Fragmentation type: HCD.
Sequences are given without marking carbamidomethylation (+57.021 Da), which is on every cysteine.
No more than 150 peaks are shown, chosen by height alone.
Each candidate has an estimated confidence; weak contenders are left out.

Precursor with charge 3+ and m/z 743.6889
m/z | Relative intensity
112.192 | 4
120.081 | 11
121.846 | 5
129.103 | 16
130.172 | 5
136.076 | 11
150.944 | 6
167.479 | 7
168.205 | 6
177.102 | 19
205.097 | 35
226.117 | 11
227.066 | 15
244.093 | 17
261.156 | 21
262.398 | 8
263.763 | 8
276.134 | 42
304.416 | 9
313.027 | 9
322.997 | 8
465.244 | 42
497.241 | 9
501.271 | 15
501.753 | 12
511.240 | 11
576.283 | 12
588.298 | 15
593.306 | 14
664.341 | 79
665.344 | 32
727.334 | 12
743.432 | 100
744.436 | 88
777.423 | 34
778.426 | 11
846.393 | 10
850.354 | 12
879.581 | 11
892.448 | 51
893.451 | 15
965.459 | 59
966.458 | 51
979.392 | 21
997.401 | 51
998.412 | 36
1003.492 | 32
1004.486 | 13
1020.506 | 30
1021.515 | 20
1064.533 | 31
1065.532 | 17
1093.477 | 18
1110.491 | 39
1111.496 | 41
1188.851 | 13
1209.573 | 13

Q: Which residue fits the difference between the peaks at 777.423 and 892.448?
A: A residue mass of 115.027, that of aspartate (D), matches the observed gap of 115.025.

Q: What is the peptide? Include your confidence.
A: EDQVQHMELVQDLAQGFNK [99%]

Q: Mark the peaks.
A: y2 261.16, y4 465.24, y5 593.31, y6 664.34, y7 777.42, y8 892.45, y9 1020.51, b8 997.40, b9 1110.49, b10 1209.57, y1-18 129.10, y5-17 576.28, y9-17 1003.49, y9-18^2 501.75, b2-18 227.07, b7-18 850.35, b8-18 979.39, b9-17 1093.48, int GF-28 177.10, int GF 205.10, int DQ 244.09, F immonium 120.08, y6 M+1 665.34, y7 M+1 778.43, y8 M+1 893.45, b8 M+1 998.41, y9 M+1 1021.52, b9 M+1 1111.50